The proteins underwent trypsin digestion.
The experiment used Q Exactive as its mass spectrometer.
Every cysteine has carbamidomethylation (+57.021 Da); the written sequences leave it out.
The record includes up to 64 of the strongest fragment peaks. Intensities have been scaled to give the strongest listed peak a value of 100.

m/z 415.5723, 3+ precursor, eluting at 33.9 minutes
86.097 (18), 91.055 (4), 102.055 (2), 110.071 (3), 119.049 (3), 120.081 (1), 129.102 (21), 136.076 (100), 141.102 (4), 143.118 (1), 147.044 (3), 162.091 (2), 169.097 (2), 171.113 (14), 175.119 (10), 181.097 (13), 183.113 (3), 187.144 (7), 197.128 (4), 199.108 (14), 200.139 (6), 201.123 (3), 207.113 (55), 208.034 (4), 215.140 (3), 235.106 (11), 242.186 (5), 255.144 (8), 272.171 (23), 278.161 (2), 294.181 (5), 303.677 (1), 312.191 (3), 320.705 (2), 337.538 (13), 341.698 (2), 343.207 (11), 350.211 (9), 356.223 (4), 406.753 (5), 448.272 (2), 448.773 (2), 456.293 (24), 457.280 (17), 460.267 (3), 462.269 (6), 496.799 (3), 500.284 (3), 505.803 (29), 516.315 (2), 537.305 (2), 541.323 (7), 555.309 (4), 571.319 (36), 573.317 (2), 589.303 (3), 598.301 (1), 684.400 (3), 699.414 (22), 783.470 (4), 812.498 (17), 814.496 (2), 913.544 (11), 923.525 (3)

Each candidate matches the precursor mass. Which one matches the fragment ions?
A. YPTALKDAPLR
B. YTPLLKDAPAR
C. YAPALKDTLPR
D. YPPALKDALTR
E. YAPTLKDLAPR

The answer is E. Matched b and y ions per candidate: 8 for A, 4 for B, 7 for C, 2 for D and 14 for E.

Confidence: almost certain, 99%
Fragment matches:
86.10  immonium L/I
136.08  immonium Y
141.10  internal AP-CO
169.10  internal AP
171.11  internal PT-CO
175.12  y1
181.10  internal PT-H2O
187.14  internal TL-CO
197.13  internal TL-H2O
199.11  internal PT
207.11  a2
215.14  internal TL
235.11  b2
242.19  internal LK
255.14  y2-NH3
272.17  y2
294.18  internal PTL-H2O
312.19  internal PTL
337.54  y9³⁺
341.70  y6-NH3²⁺
343.21  y3
350.21  y6²⁺
406.75  y7²⁺
448.27  y8-H2O²⁺
448.77  y8-H2O²⁺ iso1
456.29  y4
457.28  y8²⁺
496.80  y9-H2O²⁺
505.80  y9²⁺
541.32  y10²⁺
571.32  y5
699.41  y6
812.50  y7
913.54  y8